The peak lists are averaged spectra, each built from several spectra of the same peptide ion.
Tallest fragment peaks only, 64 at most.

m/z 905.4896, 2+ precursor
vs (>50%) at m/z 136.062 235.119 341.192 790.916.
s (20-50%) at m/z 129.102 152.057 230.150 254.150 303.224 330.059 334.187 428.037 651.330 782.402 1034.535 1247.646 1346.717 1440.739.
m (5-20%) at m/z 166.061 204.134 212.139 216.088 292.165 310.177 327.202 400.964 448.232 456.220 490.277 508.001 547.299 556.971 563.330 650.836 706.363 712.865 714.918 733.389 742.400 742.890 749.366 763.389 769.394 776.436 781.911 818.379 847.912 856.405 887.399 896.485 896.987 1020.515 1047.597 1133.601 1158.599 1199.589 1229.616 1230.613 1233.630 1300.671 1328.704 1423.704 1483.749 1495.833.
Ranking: {"TKPHVNVGTIGH(me)VDHGK": "99%"}
PTMs: methylation on H12
Explained intensity: 47%
Fragment ions:
y1-18: 129.102
y2: 204.134
b2-18: 212.139
b2: 230.150
b3-17: 310.177
b3: 327.202
internal PHV: 334.187
y3: 341.192
internal PHVN: 448.232
y4: 456.220
internal PHVNV: 547.299
b5: 563.330
y6: 706.363
y14-18^2+: 733.389
y14^2+: 742.400
y7: 763.389
b7: 776.436
y15-18^2+: 781.911
y15-17^2+: 782.402
y15^2+: 790.916
prec-18^2+: 896.485
prec-17^2+: 896.987
y10: 1034.535
b10: 1047.597
y11: 1133.601
y12-17: 1230.613
y12: 1247.646
y13-18: 1328.704
y13: 1346.717

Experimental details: Sample organism: Escherichia coli. Fragmentation was done with HCD.